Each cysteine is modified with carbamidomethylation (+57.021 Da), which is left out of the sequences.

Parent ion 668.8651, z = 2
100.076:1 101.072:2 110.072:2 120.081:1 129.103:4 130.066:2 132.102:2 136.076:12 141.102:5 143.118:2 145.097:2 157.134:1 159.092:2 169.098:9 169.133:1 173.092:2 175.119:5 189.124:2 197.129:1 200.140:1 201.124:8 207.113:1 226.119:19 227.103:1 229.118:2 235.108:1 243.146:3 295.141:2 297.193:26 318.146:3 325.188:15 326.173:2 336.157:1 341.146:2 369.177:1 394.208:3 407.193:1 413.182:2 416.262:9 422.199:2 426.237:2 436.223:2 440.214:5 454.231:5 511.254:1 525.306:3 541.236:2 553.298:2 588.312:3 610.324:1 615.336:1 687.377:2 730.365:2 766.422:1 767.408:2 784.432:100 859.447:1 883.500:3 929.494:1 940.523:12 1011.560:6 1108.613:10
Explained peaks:
141.102,int PA-CO
169.098,int PA
169.133,int VP-CO
175.119,y1
197.129,int VP
201.124,a2
226.119,int PAG
229.118,b2
325.188,int PAGV
326.173,b3
369.177,int PVGD
416.262,y4
426.237,a5
436.223,b5-H2O
440.214,int PVGDA
454.231,b5
511.254,int PVGDAA
525.306,a6
553.298,b6
588.312,y6
687.377,y7
766.422,y8-H2O
767.408,y8-NH3
784.432,y8
883.500,y9
940.523,y10
1011.560,y11
1108.613,y12
Top candidate: DLPAGVPVGDAAVR [99%]
PTMs: none
Elemental formula: C58H97N17O19
Intensity explained: 71%
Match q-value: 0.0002
Observed mass: 1335.716 Da
Order not fixed by the main ion series: D1-L2, G9-D10, A11-V13

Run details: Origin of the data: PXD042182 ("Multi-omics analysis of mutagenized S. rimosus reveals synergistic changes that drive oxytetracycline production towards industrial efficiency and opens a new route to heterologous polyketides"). Species sampled: Streptomyces rimosus subsp. rimosus. The peptides come from proteins digested with trypsin. Measurements were performed with Q Exactive HF as the instrument. Processing: isotope clusters collapsed and converted to charge 1; other peaks left as measured.